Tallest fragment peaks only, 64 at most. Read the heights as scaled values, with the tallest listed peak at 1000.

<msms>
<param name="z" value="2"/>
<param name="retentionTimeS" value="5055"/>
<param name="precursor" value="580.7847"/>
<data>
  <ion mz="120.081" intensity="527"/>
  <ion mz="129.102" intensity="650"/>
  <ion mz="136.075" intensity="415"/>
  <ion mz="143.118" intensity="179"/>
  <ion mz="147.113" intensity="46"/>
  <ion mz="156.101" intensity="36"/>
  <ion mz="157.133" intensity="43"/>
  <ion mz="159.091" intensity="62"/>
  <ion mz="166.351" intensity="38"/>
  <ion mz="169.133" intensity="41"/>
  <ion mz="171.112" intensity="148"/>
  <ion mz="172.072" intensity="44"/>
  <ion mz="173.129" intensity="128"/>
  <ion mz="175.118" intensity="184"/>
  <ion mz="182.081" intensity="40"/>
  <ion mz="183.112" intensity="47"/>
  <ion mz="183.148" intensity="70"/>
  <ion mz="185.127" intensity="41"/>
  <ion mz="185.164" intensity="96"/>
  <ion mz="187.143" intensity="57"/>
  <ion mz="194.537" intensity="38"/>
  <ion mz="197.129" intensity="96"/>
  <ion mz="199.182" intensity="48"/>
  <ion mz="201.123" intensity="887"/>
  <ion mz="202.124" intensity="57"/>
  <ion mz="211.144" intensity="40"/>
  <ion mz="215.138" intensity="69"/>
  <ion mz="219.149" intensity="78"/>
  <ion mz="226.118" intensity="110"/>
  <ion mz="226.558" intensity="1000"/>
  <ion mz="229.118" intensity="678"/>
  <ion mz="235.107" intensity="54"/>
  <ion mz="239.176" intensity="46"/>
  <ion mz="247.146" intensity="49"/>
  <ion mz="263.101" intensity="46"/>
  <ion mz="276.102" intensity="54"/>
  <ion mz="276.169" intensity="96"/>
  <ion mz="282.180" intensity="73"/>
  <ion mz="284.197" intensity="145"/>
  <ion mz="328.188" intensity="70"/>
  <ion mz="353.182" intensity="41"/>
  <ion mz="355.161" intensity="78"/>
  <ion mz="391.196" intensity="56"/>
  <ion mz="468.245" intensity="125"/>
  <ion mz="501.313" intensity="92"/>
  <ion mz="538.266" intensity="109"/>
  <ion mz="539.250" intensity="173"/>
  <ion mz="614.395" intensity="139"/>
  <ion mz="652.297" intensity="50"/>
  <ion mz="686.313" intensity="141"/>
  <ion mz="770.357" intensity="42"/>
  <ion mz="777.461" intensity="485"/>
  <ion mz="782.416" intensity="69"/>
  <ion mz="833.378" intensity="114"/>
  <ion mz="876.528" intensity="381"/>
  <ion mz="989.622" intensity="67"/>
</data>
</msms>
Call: DLVFFKDNY, 98%
PTMs: none | Formula: C56H77N11O16 | Precursor mass error: -0.1 ppm | Explained intensity: 37% | Backbone bonds with an ion: 5 of 8 | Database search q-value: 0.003 | Precursor neutral mass: 1159.555 Da | Specificity: one end was not made by the enzyme
Fragment assignments:
120.081: Imm-F
136.075: Imm-Y
182.081: y1
201.123: a2
229.118: b2
328.188: b3
391.196: int(FKD)
538.266: int(FFKD)
539.250: y4
686.313: y5
833.378: y6

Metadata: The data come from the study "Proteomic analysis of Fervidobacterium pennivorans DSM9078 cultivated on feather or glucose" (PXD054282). The biological material was derived from Fervidobacterium pennivorans DSM 9078. Cleaved with trypsin. The peptides were measured on Orbitrap Exploris 480.